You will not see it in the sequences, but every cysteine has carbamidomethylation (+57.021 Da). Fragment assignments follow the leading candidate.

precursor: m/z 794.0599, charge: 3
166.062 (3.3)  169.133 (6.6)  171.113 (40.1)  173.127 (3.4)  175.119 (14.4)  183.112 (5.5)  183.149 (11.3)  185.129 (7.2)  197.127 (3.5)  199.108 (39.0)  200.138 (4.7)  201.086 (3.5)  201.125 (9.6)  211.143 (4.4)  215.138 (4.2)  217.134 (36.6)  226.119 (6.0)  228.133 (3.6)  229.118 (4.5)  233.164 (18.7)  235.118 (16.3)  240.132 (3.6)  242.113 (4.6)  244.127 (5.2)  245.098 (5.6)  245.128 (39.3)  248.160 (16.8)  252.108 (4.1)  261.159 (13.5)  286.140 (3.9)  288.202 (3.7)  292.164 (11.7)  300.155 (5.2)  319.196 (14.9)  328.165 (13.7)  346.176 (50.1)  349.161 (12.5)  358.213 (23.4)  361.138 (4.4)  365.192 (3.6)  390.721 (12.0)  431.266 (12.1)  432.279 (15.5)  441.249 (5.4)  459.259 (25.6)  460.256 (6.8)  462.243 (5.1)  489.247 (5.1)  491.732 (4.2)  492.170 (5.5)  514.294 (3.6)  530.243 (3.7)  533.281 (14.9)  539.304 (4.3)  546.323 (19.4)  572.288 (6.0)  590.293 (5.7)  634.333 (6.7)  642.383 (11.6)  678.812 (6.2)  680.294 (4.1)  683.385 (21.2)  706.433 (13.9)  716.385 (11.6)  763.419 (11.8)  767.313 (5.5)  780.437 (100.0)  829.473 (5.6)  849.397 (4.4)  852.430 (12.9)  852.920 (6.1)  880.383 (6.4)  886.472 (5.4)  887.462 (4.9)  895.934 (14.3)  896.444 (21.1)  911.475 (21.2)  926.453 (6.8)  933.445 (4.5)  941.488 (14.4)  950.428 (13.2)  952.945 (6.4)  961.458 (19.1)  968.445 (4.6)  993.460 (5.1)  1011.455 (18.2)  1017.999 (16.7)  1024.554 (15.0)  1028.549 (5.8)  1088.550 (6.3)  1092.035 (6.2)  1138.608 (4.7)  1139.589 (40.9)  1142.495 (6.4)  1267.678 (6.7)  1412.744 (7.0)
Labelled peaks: 248.16: y2+ | 319.20: y3+ | 432.28: y4+ | 546.32: y5+ | 683.39: y6+ | 780.44: y7+ | 390.72: y7++ | 911.48: y8+ | 1024.55: y9+ | 1139.59: y10+ | 1267.68: y11+ | 852.43: y15++ | 895.93: y16++ | 961.46: y17++ | 1018.00: y18++ | 199.11: b2+ | 346.18: b3+ | 459.26: b4+ | 590.29: b5+ | 950.43: b9+ | 678.81: b12++ | 849.40: b15++ | 1412.74: y12-H2O+ | 952.95: y17-NH3++ | 328.17: b3-H2O+ | 441.25: b4-H2O+ | 572.29: b5-H2O+ | 171.11: a2+ | 431.27: a4+ | 185.13: internal LA | 200.14: internal NL-CO | 201.13: internal DL-CO | 217.13: internal PF-CO | 228.13: internal NL | 229.12: internal DL | 233.16: internal FL-CO | 235.12: internal PH | 244.13: internal KD | 245.13: internal PF | 252.11: internal HN | 261.16: internal FL | 292.16: internal YK | 349.16: internal PHN | 358.21: internal PFL | 365.19: internal HNL | 462.24: internal PHNL | 533.28: internal PHNLA | 634.33: internal PHNLAT | 896.44: y16++ iso1
Peptide call: TPFLMSGTDYKDLMPHNLATK, near certain
Modified residues: none; Matched intensity: 74%; Bond coverage: 16 of 20; Observed mass: 2379.158 Da

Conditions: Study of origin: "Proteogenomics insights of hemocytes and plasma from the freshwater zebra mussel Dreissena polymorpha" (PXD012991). Species sampled: Dreissena polymorpha. The sample was digested using trypsin. Instrument = Q Exactive.